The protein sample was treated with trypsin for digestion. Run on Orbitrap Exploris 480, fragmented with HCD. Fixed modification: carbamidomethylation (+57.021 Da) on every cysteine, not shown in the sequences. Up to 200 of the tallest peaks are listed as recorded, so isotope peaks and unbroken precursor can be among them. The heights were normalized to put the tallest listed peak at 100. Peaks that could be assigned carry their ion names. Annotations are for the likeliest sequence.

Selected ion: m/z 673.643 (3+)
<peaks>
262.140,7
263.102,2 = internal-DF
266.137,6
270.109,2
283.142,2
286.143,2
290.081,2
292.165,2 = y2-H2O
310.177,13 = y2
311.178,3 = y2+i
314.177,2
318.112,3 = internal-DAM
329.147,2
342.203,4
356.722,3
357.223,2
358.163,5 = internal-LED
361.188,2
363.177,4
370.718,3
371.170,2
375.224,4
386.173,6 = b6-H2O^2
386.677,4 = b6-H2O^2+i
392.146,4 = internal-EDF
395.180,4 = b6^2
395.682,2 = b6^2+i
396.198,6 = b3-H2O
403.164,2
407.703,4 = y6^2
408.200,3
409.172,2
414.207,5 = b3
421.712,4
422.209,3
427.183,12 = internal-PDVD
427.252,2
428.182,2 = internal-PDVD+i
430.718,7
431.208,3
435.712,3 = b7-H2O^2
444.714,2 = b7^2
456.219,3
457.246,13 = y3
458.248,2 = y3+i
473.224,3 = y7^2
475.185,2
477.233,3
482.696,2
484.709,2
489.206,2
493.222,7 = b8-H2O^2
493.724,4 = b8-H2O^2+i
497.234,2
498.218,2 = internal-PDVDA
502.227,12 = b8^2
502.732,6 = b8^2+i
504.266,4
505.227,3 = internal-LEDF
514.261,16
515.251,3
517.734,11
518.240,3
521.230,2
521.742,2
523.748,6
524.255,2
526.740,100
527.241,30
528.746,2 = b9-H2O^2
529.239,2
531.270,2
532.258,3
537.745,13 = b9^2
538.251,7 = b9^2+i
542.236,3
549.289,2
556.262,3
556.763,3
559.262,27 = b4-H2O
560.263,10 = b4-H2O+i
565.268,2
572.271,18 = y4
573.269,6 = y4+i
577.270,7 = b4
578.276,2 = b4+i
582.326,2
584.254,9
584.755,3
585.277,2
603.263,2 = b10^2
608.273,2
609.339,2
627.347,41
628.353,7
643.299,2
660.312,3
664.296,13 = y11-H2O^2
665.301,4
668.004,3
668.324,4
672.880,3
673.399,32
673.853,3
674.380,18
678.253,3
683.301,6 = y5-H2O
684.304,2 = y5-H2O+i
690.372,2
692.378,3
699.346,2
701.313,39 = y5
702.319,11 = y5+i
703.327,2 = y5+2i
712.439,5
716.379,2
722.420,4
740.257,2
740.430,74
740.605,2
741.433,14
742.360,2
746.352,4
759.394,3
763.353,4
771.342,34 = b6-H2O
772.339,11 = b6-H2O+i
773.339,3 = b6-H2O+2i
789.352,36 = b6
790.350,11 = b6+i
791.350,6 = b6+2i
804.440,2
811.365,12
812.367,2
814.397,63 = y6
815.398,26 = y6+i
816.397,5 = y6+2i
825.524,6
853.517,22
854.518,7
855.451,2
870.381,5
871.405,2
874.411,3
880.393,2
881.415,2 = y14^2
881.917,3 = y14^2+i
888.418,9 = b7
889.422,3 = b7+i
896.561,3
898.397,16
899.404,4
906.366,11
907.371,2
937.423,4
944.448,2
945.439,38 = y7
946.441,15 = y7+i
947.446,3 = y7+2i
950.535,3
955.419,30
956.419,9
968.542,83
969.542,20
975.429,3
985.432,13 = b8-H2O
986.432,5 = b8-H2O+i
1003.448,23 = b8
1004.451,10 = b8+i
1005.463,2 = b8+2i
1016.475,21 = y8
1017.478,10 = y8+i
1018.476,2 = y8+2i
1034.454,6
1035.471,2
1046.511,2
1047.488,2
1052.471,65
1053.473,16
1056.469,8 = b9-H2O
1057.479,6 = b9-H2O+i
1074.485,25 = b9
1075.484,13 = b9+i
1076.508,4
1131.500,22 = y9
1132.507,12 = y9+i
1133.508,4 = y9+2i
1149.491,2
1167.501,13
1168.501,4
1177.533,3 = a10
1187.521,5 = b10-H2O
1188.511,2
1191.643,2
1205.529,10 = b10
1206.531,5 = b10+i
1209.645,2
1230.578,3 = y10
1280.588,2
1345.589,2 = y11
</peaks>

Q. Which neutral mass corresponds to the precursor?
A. Neutral mass: 2017.907 Da; formula: (m/z − 1.00728) × 3.

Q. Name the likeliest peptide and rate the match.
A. {"EQRYPDVDAMLEDFYK": "99%"}
Likely also present: ERIDLLLDPGSFCELDK (3+), giving 262.140 y2; 375.224 y3; 504.266 y4; 514.261 b4; 627.347 b5; 740.430 b6; 811.365 y6; 853.517 b7; 898.397 y7; 955.419 y8; 968.542 b8; 1052.471 y9; 1167.501 y10; 1209.645 b11; 1280.588 y11